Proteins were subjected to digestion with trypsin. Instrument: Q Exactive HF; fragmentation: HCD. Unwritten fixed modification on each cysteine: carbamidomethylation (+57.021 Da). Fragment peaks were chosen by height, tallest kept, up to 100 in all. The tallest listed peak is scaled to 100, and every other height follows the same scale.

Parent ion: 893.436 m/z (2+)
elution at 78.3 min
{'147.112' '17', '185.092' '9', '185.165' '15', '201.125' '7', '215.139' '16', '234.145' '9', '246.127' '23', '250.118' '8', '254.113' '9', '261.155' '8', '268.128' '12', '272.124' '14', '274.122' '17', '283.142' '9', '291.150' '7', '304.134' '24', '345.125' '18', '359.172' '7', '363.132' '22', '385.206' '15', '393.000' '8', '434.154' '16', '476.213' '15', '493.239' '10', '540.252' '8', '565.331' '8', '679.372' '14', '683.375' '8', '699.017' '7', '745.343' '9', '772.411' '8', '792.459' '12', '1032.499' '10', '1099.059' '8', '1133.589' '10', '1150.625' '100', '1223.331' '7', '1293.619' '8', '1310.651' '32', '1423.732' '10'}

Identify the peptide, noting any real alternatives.
TTCLCPNFINTGFIK
Chance of being right: 99%

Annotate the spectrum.
147.112 = y1, 565.331 = y5, 679.372 = y6, 792.459 = y7, 1150.625 = y10, 1310.651 = y11, 1423.732 = y12, 363.132 = b3, 476.213 = b4, 1133.589 = y10-NH3, 1293.619 = y11-NH3, 185.092 = b2-H2O, 345.125 = b3-H2O, 246.127 = internal-CL-CO, 274.122 = internal-CL, 359.172 = internal-PNF, 434.154 = internal-CLC

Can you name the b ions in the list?
b3 and b4.

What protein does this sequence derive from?
Estradiol 17-beta-dehydrogenase 11 (HSD17B11, Q2KIS5), residues 229 to 243.

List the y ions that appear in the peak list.
y1, y5, y6, y7, y10, y11 and y12.